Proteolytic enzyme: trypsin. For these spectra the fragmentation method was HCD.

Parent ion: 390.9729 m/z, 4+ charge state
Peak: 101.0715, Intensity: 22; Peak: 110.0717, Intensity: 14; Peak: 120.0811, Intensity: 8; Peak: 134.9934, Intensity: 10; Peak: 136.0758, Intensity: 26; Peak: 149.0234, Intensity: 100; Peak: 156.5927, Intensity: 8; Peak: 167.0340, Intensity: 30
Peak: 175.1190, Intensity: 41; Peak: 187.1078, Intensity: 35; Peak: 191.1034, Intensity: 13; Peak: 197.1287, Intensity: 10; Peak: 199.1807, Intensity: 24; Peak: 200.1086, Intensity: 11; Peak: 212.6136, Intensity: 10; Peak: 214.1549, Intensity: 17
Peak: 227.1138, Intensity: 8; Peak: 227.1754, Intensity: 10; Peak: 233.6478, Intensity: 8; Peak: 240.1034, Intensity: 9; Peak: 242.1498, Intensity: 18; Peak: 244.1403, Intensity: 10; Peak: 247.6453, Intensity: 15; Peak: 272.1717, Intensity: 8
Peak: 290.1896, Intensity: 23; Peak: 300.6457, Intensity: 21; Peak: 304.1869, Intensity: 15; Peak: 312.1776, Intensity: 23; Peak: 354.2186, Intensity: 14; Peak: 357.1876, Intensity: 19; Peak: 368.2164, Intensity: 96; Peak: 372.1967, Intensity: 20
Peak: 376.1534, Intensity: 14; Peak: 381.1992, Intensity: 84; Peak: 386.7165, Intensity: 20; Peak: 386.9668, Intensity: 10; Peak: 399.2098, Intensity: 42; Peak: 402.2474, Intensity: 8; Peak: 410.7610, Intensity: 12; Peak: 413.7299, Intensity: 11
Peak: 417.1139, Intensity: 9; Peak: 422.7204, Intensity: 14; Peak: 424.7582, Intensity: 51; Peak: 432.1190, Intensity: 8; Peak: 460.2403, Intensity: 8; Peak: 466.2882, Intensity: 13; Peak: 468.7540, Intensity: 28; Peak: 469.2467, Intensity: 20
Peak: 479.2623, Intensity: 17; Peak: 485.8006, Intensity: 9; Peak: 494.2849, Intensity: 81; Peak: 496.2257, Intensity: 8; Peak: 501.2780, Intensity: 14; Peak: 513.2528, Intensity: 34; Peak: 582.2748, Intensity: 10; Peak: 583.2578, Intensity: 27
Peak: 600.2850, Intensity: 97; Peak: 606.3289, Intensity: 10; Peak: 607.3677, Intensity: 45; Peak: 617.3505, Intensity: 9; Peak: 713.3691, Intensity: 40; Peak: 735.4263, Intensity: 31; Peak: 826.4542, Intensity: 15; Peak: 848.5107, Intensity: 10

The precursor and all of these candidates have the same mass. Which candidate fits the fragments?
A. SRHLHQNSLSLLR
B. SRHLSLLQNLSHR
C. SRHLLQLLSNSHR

It's C: SRHLLQLLSNSHR. Matched b and y ions by option: 6 for A, 10 for B and 23 for C.

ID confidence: 0.99
Fragment assignments: 101.0715 Imm-Q; 110.0717 Imm-H; 156.5927 y2²⁺; 175.1190 y1; 191.1034 b3²⁺; 199.1807 internal-LL-CO; 200.1086 y3²⁺; 214.1549 internal-LQ-CO; 227.1138 b2-NH3; 227.1754 internal-LL; 242.1498 internal-LQ; 244.1403 b2; 247.6453 b4²⁺; 300.6457 y5²⁺; 304.1869 b5²⁺; 312.1776 y2; 357.1876 y6²⁺; 368.2164 b6²⁺; 381.1992 b3; 386.7165 parent-NH3⁴⁺; 386.9668 parent-NH3⁴⁺ iso1; 399.2098 y3; 413.7299 y7²⁺; 424.7582 b7²⁺; 466.2882 a4; 468.7540 y8-H2O²⁺; 469.2467 y8-NH3²⁺; 494.2849 b4; 496.2257 y4-NH3; 513.2528 y4; 582.2748 y5-H2O; 583.2578 y5-NH3; 600.2850 y5; 607.3677 b5; 713.3691 y6; 735.4263 b6; 826.4542 y7; 848.5107 b7